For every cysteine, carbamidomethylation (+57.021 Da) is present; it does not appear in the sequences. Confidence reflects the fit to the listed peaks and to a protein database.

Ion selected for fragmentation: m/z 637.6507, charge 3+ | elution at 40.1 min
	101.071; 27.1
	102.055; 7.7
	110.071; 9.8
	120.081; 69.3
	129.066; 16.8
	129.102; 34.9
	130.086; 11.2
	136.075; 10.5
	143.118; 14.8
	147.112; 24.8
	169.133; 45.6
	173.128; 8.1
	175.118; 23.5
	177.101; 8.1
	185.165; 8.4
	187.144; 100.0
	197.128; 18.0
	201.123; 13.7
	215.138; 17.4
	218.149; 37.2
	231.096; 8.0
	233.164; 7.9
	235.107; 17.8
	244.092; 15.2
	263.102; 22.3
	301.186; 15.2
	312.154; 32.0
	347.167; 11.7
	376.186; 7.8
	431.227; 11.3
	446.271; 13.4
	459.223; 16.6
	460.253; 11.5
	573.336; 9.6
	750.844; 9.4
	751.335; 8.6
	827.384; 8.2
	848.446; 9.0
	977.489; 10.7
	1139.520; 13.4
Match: TLPVDFVTADKFDEN[Deamidated]AK
How sure: probable
Next best: n/a
PTMs: deamidation on N15
Monoisotopic mass: 1909.9309 Da
Backbone bonds with an ion: 5 of 16
Source protein: Phosphoglycerate kinase 1 (PGK1, P00558)
Taxon: Homo sapiens
Precursor neutral mass: 1909.930 Da
Fragment assignments: 102.055: Imm-E; 120.081: Imm-F; 129.102: y1-H2O; 130.086: y1-NH3; 147.112: y1; 187.144: a2; 197.128: b2-H2O; 201.123: y2-NH3; 215.138: b2; 218.149: y2; 235.107: DF-CO internal; 263.102: DF internal; 312.154: PVD internal; 459.223: PVDF internal; 750.844: y13++; 1139.520: y10

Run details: Source organism: Homo sapiens. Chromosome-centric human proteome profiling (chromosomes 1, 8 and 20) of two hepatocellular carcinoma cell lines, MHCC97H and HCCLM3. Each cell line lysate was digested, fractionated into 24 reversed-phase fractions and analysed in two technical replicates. Sample details: run type: fraction series; strain: HCCLM3; material: cells; health: hepatocellular carcinoma; method: Q Exactive, data-dependent LC-MS/MS. The experiment used HCD for fragmentation.